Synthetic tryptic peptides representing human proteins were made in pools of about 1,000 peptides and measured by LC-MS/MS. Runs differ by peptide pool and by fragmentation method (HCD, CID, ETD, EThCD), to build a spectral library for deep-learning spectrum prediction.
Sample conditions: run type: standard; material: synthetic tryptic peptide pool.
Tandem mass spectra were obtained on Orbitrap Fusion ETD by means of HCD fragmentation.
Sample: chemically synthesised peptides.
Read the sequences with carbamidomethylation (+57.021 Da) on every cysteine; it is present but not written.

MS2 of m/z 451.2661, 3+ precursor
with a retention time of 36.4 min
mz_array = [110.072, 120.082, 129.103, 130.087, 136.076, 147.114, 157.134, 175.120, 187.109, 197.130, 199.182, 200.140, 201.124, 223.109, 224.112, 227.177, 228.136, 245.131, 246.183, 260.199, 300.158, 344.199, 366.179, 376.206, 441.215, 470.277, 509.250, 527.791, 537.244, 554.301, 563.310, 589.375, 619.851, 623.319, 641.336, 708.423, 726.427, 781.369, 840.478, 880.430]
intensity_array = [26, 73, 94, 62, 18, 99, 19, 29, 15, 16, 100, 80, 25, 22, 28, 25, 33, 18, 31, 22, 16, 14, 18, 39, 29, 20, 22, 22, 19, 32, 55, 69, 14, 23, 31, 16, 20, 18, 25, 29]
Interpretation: ILADVNHPFVVK (99%)
Modifications: none | Molecular formula: C64H102N16O16 | Error: +7.8 ppm | Intensity explained: 60% | Cleavages seen: 9 of 11 | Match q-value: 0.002 | Neutral mass: 1350.776 Da | Peptide ends: one end was not made by the enzyme
Ions assigned: y1 (147.114), y2 (246.183), y5 (589.375), y6 (726.427), y7 (840.478), y8²⁺ (470.277), y9²⁺ (527.791), y10²⁺ (563.310), y11²⁺ (619.851), b2 (227.177), y1-H2O (129.103), y1-NH3 (130.087), y10-H2O²⁺ (554.301), a2 (199.182), internal-PF (245.131), internal-LAD (300.158), internal-PFV (344.199), Imm-H (110.072), Imm-F (120.082)